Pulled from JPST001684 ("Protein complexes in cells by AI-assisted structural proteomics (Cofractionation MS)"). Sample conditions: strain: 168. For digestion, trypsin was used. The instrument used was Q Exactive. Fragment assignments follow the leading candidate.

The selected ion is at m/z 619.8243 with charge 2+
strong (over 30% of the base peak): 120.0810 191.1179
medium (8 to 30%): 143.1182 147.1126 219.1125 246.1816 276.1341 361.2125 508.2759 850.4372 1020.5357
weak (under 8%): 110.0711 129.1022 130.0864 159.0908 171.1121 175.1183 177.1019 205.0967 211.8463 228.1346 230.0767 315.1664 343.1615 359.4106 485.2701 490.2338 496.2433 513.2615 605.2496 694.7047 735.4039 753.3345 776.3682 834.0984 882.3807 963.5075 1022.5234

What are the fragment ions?
147.1126 = y1 +K | 246.1816 = y2 +V | 508.2759 = y4 +FD | 735.4039 = y6 +NL | 850.4372 = y7 +D | 963.5075 = y8 +I | 1020.5357 = y9 +G | 219.1125 = b2 +AF | 276.1341 = b3 +G | 129.1022 = y1-H2O | 130.0864 = y1-NH3 | 191.1179 = a2 | 143.1182 = internal GI-CO | 171.1121 = internal GI | 177.1019 = internal FG-CO | 205.0967 = internal FG | 228.1346 = internal NL | 230.0767 = internal DN | 343.1615 = internal IDN | 120.0810 = imm. F

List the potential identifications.
AFGIDNLFDVK (confident, 99%)